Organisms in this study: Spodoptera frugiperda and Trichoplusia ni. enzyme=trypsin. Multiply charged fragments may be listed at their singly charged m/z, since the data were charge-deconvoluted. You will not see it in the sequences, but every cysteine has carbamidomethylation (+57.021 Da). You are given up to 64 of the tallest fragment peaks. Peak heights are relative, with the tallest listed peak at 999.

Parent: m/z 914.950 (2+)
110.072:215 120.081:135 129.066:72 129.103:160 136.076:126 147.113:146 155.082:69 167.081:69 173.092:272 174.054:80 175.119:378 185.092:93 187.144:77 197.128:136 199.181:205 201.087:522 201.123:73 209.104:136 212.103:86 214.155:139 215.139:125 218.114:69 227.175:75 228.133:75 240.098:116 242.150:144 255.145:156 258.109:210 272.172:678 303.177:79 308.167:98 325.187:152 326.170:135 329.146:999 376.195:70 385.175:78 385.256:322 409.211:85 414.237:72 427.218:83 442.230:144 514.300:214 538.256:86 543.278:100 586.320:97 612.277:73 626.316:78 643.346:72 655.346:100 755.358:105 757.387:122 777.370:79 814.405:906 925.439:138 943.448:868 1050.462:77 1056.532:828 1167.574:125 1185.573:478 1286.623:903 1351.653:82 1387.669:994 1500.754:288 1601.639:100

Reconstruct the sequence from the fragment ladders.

The precursor ion (m/z 914.950, charge 2+) has a neutral mass of 1827.885 Da.

y series, C-terminal residue first, counted from water plus a proton (19.018):
y1 175.119: +156.101 = R
y2 272.172: +97.053 = P
y3 385.256: +113.084 = L/I
y4 514.300: +129.044 = E
y5 643.346: +129.046 = E
y6 757.387: +114.041 = N
y7 814.405: +57.018 = G
y8 943.448: +129.043 = E
y9 1056.532: +113.084 = L/I
y10 1185.573: +129.041 = E
y11 1286.623: +101.050 = T
y12 1387.669: +101.046 = T
y13 1500.754: +113.085 = L/I
What remains between the final y ion and the whole peptide (MH+)? 328.14 = unidentified residues

Reading from the N-terminal end, the b series starts at a proton (1.007):
b2 201.087: +200.080 = maybe A + E; order not shown
b3 329.146: +128.059 = Q
b4 442.230: +113.084 = L/I
b5 543.278: +101.048 = T

The steps fix (200.080 Da)QLTTELEGNEELPR, where a mass stands for residues that they leave open. Mass does not tell L from I, so L stands for either.

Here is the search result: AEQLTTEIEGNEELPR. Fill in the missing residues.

The gap of 200.080 is AE, calculated 200.080.
Total: 1827.885 Da calculated, 1827.885 Da from the precursor.

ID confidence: 0.99
Fragment matches: 173.092 = a2, 175.119 = y1, 187.144 = internal-LT-28, 197.128 = internal-LT-18, 201.087 = b2, 214.155 = internal-QL-28, 215.139 = internal-LT, 240.098 = internal-EQ-18, 242.150 = internal-QL, 255.145 = y2-17, 258.109 = internal-EQ, 272.172 = y2, 329.146 = b3, 385.256 = y3, 414.237 = a4, 442.230 = b4, 514.300 = y4, 543.278 = b5, 626.316 = b6-18, 643.346 = y5, 755.358 = b7-18, 757.387 = y6, 814.405 = y7, 925.439 = y8-18, 943.448 = y8, 1056.532 = y9, 1167.574 = y10-18, 1185.573 = y10, 1286.623 = y11, 1387.669 = y12, 1500.754 = y13